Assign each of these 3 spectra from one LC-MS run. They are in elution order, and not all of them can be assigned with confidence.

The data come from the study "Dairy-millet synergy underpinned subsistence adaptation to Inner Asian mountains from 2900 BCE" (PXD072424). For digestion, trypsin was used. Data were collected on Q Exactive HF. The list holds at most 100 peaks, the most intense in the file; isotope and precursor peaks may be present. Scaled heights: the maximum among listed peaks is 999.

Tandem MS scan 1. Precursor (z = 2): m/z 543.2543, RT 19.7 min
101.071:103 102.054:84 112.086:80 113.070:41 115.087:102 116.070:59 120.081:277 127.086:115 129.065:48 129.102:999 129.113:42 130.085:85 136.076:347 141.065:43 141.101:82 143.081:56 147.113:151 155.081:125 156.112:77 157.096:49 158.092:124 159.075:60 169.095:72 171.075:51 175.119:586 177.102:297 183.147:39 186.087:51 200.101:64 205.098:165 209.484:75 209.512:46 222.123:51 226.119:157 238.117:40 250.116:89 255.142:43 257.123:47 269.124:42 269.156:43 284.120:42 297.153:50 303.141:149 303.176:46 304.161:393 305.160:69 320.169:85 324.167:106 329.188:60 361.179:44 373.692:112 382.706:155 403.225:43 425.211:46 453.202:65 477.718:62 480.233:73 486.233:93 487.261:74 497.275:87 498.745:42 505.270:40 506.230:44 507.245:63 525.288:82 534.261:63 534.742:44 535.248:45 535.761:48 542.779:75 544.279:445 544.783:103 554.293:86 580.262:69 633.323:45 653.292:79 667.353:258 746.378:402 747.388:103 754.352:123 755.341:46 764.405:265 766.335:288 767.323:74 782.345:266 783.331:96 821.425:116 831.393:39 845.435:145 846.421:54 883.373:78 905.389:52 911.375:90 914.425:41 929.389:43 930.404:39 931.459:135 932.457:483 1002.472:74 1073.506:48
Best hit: YRGEFEER
Confidence: tentative, 60%
Measured neutral mass: 1084.494 Da
Peak assignments: 175.119 (y_1); 304.161 (y_2); 136.076 (immonium Y); 766.335 (y_6); 120.081 (immonium F); 782.345 (b_6); 303.141 (b_2-NH3); 158.092 (y_1-NH3); 911.375 (b_7); 320.169 (b_2); 102.054 (immonium E); 112.086 (immonium R-NH3); 653.292 (b_5); 580.262 (y_4); 453.202 (y_7-NH3^2); 905.389 (y_7-NH3); 535.248 (precursor-NH3^2+i); 534.742 (precursor-NH3^2); 506.230 (b_4); 129.113 (immonium R)

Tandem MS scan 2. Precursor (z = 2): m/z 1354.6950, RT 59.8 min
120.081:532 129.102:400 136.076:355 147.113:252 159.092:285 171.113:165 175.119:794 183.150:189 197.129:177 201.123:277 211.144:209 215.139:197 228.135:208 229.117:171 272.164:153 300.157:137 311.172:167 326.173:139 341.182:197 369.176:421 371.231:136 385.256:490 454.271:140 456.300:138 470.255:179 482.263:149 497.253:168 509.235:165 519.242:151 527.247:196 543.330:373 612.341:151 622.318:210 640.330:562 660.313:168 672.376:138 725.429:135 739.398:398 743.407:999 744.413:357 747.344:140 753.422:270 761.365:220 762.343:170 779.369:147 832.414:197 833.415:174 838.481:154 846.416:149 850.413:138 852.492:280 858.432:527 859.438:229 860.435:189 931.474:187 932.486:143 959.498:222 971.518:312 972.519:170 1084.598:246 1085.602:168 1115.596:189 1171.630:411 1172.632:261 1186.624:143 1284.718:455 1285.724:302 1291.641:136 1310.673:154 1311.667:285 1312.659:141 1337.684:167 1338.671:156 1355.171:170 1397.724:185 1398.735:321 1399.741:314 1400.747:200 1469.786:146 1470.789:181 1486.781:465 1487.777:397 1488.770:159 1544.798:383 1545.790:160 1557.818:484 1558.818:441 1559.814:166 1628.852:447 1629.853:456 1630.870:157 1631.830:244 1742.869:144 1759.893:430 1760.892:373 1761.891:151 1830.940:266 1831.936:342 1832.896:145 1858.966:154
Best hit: VAGTWYSLAMAASDISLLDAQ(deam)SAPLR
Confidence: good, 90%
PTMs: deamidation on Q21
Measured neutral mass: 2707.375 Da
Peak assignments: 743.407 (y_7); 175.119 (y_1); 858.432 (y_8); 385.256 (y_3); 1557.818 (y_15); 1486.781 (y_14); 1629.853 (y_16+i); 1284.718 (y_12); 1628.852 (y_16); 1558.818 (y_15+i); 1759.893 (y_17); 1171.630 (y_11); 1487.777 (y_14+i); 543.330 (y_5); 1760.892 (y_17+i); 744.413 (y_7+i); 136.076 (immonium Y); 1831.936 (y_18+i); 971.518 (y_9); 1285.724 (y_12+i); 159.092 (immonium W); 201.123 (int. SL); 1830.940 (y_18); 1172.632 (y_11+i); 1084.598 (y_10); 859.438 (y_8+i); 211.144 (int. PL); 228.135 (b_3); 183.150 (int. PL-CO); 860.435 (y_8+2i); 931.474 (b_9-H2O); 229.117 (int. DI); 972.519 (y_9+i); 1085.602 (y_10+i); 497.253 (b_5-H2O); 660.313 (b_6-H2O); 311.172 (b_4-H2O); 1559.814 (y_15+2i); 171.113 (b_2); 1488.770 (y_14+2i); 1630.870 (y_16+2i); 1761.891 (y_17+2i); 1742.869 (y_17-NH3); 747.344 (b_7-H2O); 672.376 (y_6); 456.300 (y_4); 300.157 (int. LDA)

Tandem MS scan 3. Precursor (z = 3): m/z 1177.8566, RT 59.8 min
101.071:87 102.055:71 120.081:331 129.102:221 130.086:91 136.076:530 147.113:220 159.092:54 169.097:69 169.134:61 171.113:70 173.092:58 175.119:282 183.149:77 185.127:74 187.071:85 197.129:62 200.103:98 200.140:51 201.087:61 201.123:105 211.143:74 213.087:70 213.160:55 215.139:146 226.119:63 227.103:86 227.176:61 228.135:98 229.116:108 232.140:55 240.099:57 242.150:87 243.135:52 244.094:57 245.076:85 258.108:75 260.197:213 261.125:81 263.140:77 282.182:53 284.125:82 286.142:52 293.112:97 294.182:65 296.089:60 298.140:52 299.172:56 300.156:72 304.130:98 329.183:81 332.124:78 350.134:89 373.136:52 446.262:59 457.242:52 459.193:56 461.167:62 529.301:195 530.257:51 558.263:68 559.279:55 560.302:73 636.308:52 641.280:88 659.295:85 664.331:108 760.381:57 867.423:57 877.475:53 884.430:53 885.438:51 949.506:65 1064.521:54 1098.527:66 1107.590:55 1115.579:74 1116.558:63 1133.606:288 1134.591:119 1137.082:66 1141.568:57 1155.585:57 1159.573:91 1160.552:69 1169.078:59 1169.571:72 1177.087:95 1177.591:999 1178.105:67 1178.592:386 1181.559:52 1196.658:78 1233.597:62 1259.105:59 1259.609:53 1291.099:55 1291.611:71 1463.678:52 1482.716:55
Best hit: EGYEQDEVDEFLDEVVEAM(ox)RQ(deam)LEAENADLK isolated at M+1
Confidence: fair, 75%
Runners-up: EGYEQ(deam)DEVDEFLDEVVEAM(ox)RQ(deam)LEAENADLK [speculative, 15%]
Deamidation and a 13C precursor both add about 1 Da.
Measured neutral mass: 3530.548 Da (M+1 peak)
Peak assignments for the first candidate: 136.076 (immonium Y); 120.081 (immonium F); 129.102 (y_1-H2O); 147.113 (y_1); 260.197 (y_2); 130.086 (y_1-NH3); 350.134 (b_3); 101.071 (immonium Q); 187.071 (b_2); 332.124 (b_3-H2O); 560.302 (y_5); 300.156 (int. VEA); 102.055 (a_1); 1291.611 (y_22^2+i); 1160.552 (y_20-NH3^2); 1233.597 (y_21^2); 461.167 (b_4-H2O); 446.262 (y_4); 1259.105 (y_22-CH4SO^2); 760.381 (y_7); 867.423 (y_15^2); 1291.099 (y_22^2); 1259.609 (y_22-CH4SO^2+i); 373.136 (int. EQD)